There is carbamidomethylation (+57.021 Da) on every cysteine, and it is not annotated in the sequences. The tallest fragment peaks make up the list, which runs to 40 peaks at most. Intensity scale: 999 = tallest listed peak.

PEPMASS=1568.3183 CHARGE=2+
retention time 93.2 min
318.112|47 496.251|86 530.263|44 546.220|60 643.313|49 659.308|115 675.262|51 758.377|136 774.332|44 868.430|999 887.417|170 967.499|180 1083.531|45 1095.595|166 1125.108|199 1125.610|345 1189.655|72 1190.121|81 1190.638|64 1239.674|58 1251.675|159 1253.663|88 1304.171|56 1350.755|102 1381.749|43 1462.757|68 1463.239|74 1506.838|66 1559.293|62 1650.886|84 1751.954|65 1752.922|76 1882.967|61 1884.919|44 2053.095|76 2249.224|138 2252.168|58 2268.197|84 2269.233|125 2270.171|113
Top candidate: VIMGEEVEPVGLMTGSGVVGVKVPQFSFSR 99%
Modifications: none; Molecular formula: C140H227N35O42S2; Monoisotopic mass: 3134.6144 Da; Explained intensity: 78%; Cleavages seen: 16 of 29; Taxon: Homo sapiens
Marked peaks: {"318.112": "int(MGE)", "496.251": "y4", "530.263": "b5", "643.313": "y5", "659.308": "b6", "758.377": "b7", "868.430": "y7", "887.417": "b8", "967.499": "y8", "1083.531": "b10", "1095.595": "y9", "1125.108": "y22^2", "1125.610": "b23-H2O^2", "1251.675": "y11", "1253.663": "b12", "1350.755": "y12", "1506.838": "y14", "1559.293": "precursor-H2O^2", "1650.886": "y16", "1751.954": "y17", "1882.967": "y18", "1884.919": "b19", "2053.095": "y20", "2249.224": "y22", "2268.197": "b23"}

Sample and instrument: This one is from Homo sapiens. Recorded for this sample: extract: whole proteome; method: triplex SILAC (light/medium/heavy), basic reversed-phase fractionation, Q Exactive; silac mix: light lenalidomide 1 uM, medium lenalidomide 10 uM, heavy DMSO; fraction: 04. The proteins underwent trypsin digestion. Fragmentation = HCD.